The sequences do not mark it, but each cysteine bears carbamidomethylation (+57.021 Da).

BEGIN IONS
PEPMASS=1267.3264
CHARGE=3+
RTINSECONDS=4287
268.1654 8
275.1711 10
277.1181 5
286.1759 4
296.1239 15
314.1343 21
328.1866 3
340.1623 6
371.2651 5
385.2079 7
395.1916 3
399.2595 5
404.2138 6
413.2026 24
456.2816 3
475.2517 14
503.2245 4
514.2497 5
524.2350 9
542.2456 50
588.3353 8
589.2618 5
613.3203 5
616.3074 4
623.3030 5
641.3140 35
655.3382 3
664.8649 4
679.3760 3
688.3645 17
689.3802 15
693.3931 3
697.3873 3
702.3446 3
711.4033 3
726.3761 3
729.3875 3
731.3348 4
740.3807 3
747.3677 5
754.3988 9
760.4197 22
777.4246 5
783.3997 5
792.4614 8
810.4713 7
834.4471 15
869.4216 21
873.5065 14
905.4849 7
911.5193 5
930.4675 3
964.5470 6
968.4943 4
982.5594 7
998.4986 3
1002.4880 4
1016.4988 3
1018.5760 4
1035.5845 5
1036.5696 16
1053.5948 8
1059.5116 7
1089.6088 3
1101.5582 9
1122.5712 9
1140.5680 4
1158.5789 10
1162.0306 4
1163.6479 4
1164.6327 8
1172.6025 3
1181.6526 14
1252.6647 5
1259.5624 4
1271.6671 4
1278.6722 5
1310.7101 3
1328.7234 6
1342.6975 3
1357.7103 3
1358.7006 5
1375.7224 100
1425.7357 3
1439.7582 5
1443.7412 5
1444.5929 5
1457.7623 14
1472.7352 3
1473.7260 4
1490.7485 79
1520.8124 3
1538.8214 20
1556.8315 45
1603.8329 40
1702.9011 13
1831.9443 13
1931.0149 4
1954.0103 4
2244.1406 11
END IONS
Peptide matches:
#1 LTAIGPGTVTAAQFEVPSEVEVIDPNQYIATLAEGAK [0.99]
Elemental formula: C170H271N41O57; Theoretical neutral mass: 3798.9568 Da; Precursor error: +0.2 ppm; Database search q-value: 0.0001; Protein: DNA-directed RNA polymerase subunit alpha (rpoA, P73297); Location: 99-135; Measured neutral mass: 3798.957 Da; Residues whose order the peaks leave open: L1-A3, P6-T8, P17-E19, G35-K37
Assigned peaks:
268.1654  b_3-H2O
275.1711  y_3
277.1181  FE internal
286.1759  b_3
296.1239  PSE-H2O internal
314.1343  PSE internal
328.1866  VEV internal
340.1623  PNQ internal
371.2651  a_4
399.2595  b_4
404.2138  y_4
413.2026  EVPS internal
456.2816  b_5
475.2517  y_5
503.2245  PNQY internal
542.2456  PSEVE internal
588.3353  y_6
616.3074  PNQYI internal
641.3140  PSEVEV internal
688.3645  y_13++
689.3802  y_7
693.3931  b_8-H2O
711.4033  b_8
760.4197  y_8
792.4614  b_9-H2O
810.4713  b_9
873.5065  y_9
911.5193  b_10
964.5470  b_11-H2O
982.5594  b_11
1035.5845  b_12-H2O
1036.5696  y_10
1053.5948  b_12
1122.5712  y_21++
1163.6479  b_13-H2O
1164.6327  y_11
1181.6526  b_13
1278.6722  y_12
1310.7101  b_14-H2O
1328.7234  b_14
1357.7103  y_13-H2O
1358.7006  y_13-NH3
1375.7224  y_13
1439.7582  b_15-H2O
1457.7623  b_15
1472.7352  y_14-H2O
1473.7260  y_14-NH3
1490.7485  y_14
1538.8214  b_16-H2O
1556.8315  b_16
1603.8329  y_15
1702.9011  y_16
1831.9443  y_17
1931.0149  y_18
2244.1406  y_21

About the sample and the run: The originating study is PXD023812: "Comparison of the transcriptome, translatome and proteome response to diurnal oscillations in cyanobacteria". The analysed material came from Synechocystis sp. PCC 6803 substr. GT-I. The sample: strain: PCC 6803 substrain GT-I; material: cells; medium: BG-11; setting: turbidostat photobioreactor, artificial day-night light regime, 7% CO2. The peptides come from proteins digested with trypsin. The spectra come from Q Exactive HF, and fragmentation was by HCD.